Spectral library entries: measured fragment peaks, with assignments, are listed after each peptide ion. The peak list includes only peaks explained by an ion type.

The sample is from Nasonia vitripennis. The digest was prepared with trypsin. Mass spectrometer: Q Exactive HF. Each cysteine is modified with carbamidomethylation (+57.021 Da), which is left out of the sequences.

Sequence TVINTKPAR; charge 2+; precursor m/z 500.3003
(70.066,226) [Imm-P]
(72.081,229) [Imm-V]
(74.061,126) [a1]
(84.081,219) [Imm-K-NH3]
(86.097,584) [Imm-L/I]
(87.056,39) [Imm-N]
(112.087,69) [Imm-R-NH3]
(129.113,32) [Imm-R]
(157.108,138) [y1-H2O]
(158.092,24) [y1-NH3]
(173.128,1000) [a2]
(175.119,403) [y1]
(183.113,25) [b2-H2O]
(200.138,25) [internal IN-CO]
(201.123,677) [b2]
(216.098,29) [internal NT]
(228.134,100) [internal IN]
(230.151,37) [internal TK]
(314.208,34) [b3]
(335.188,67) [y6-NH3++]
(343.208,257) [y3]
(343.702,195) [y6++]
(391.239,69) [y7-H2O++]
(391.733,26) [y7-NH3++]
(400.241,590) [y7++]
(471.304,143) [y4]
(572.348,217) [y5]
(669.370,102) [y6-NH3]
(686.393,563) [y6]
(782.453,71) [y7-NH3]
(799.478,470) [y7]
Conf.: 99%